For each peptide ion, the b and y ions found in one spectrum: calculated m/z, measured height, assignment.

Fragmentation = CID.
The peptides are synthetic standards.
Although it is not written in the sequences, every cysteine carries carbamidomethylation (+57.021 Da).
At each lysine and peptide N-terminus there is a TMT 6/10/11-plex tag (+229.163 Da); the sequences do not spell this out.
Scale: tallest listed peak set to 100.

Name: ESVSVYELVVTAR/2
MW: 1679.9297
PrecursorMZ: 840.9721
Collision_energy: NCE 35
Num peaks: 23
246.156 1 y_2
329.716 4 y_6++
347.204 4 y_3
359.213 25 b_1
446.245 33 b_2
545.341 35 y_5
568.819 15 y_10++
618.353 10 y_11++
632.345 32 b_4
658.425 38 y_6
661.869 3 y_12++
731.414 44 b_5
787.467 21 y_7
894.477 22 b_6
950.531 45 y_8
1023.520 66 b_7
1049.599 22 y_9
1136.631 100 y_10
1235.699 52 y_11
1322.731 56 y_12
1334.740 14 b_10
1435.788 7 b_11
1506.825 13 b_12

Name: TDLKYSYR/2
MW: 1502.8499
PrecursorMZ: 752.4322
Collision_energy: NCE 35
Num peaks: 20
331.218 5 b_1
338.182 3 y_2
425.214 5 y_3
446.245 53 b_2
458.797 4 b_4++
473.271 1 y_5++
529.813 100 y_6++
540.329 4 b_5++
559.329 3 b_3
583.845 6 b_6++
587.327 7 y_7++
588.278 10 y_4
665.376 20 b_7++
916.587 7 b_4
945.536 6 y_5
1058.620 53 y_6
1079.650 5 b_5
1166.682 3 b_6
1173.646 9 y_7
1329.745 15 b_7

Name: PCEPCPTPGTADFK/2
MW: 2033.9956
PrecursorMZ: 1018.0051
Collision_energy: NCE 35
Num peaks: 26
376.276 11 y_1
487.254 17 b_2
523.344 100 y_2
616.296 71 b_3
638.371 12 y_3
709.408 9 y_4
710.361 3 y_11++
713.349 7 b_4
810.456 6 y_5
867.477 5 y_6
873.380 35 b_5
964.530 81 y_7
970.432 3 b_6
1065.578 3 y_8
1071.480 43 b_7
1162.631 42 y_9
1168.533 1 b_8
1225.554 4 b_9
1322.661 5 y_10
1326.602 6 b_10
1397.639 8 b_11
1419.714 74 y_11
1512.666 77 b_12
1548.757 3 y_12
1659.734 7 b_13
1708.787 2 y_13

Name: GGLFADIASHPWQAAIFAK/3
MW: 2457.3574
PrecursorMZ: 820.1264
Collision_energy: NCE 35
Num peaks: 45
287.192 1 b_1
344.213 4 b_2
376.276 40 y_1
425.273 1 y_6++
447.313 30 y_2
457.297 6 b_3
489.303 6 y_7++
582.342 3 y_8++
594.381 89 y_3
599.825 32 b_10++
604.366 18 b_4
630.869 26 y_9++
648.351 7 b_11++
675.403 10 b_5
699.398 10 y_10++
707.465 57 y_4
741.391 34 b_12++
742.914 13 y_11++
778.502 68 y_5
790.430 94 b_6
805.420 46 b_13++
834.975 46 y_13++
840.938 45 b_14++
849.540 51 y_6
876.457 100 b_15++
892.488 6 y_14++
903.514 24 b_7
928.007 8 y_15++
932.999 34 b_16++
974.551 32 b_8
977.598 28 y_7
1001.541 5 y_16++
1006.533 13 b_17++
1042.052 25 b_18++
1058.083 4 y_17++
1061.583 50 b_9
1086.594 7 y_18++
1163.677 15 y_8
1198.642 48 b_10
1260.730 98 y_9
1295.695 7 b_11
1397.789 3 y_10
1481.774 11 b_12
1484.821 5 y_11
1555.858 1 y_12

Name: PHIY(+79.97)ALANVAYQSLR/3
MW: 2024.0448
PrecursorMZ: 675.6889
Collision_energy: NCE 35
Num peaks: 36
288.203 6 y_2
289.187 2 b_3++
333.682 2 y_5++
375.235 13 y_3
410.701 6 b_4++
418.735 3 y_7++
446.220 43 b_5++
464.282 5 b_2
475.756 9 y_8++
502.762 33 b_6++
503.294 33 y_4
511.275 6 y_9++
538.281 40 b_7++
567.817 4 y_10++
577.366 7 b_3
595.302 100 b_8++
603.336 4 y_11++
644.836 96 b_9++
666.357 60 y_5
680.355 6 b_10++
724.850 2 y_12++
737.394 73 y_6
761.886 7 b_11++
781.392 2 y_13++
820.396 2 b_4
825.916 21 b_12++
836.462 13 y_7
849.922 1 y_14++
869.432 10 b_13++
891.433 7 b_5
925.974 5 b_14++
950.505 20 y_8
1004.517 10 b_6
1021.543 9 y_9
1075.554 7 b_7
1189.597 2 b_8

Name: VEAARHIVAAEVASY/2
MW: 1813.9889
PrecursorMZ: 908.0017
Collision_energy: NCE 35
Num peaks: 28
329.239 2 b_1
458.281 7 b_2
503.803 4 b_7++
529.318 3 b_3
553.338 9 b_8++
588.856 13 b_9++
600.355 2 b_4
608.328 2 y_11++
624.375 26 b_10++
643.846 2 y_12++
688.896 100 b_11++
710.336 1 y_7
738.430 66 b_12++
743.886 2 y_14++
756.457 4 b_5
773.949 73 b_13++
809.404 3 y_8
817.465 39 b_14++
893.515 2 b_6
1006.600 6 b_7
1105.668 10 b_8
1176.705 5 b_9
1215.648 1 y_11
1247.742 4 b_10
1286.685 1 y_12
1357.722 3 y_13
1376.785 4 b_11
1486.765 3 y_14

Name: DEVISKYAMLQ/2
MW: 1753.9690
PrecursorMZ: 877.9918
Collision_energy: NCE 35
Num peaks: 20
345.197 5 b_1
474.240 8 b_2
565.845 10 b_6++
573.308 10 b_3
647.376 20 b_7++
682.895 56 b_8++
686.392 8 b_4
748.415 100 b_9++
773.424 3 b_5
804.957 92 b_10++
982.559 3 y_6
1069.591 10 y_7
1130.682 3 b_6
1182.675 7 y_8
1281.744 4 y_9
1293.745 2 b_7
1364.783 2 b_8
1410.786 3 y_10
1495.823 2 b_9
1608.907 1 b_10

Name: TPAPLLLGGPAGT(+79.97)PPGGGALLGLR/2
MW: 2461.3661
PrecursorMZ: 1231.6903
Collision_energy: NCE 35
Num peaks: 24
499.308 2 b_3
699.451 1 y_7
709.445 2 b_5
756.473 1 y_8
813.494 3 y_9
822.529 5 b_6
910.547 2 y_10
934.014 2 y_20++
935.613 8 b_7
982.540 1 y_21++
992.634 4 b_8
1007.600 100 y_11
1018.059 2 y_22++
1049.656 4 b_9
1066.585 3 y_23++
1146.708 2 b_10
1188.614 2 y_12
1217.745 1 b_11
1274.767 2 b_12
1413.725 1 y_15
1455.781 1 b_13
1470.746 1 y_16
1527.768 3 y_17
1640.852 1 y_18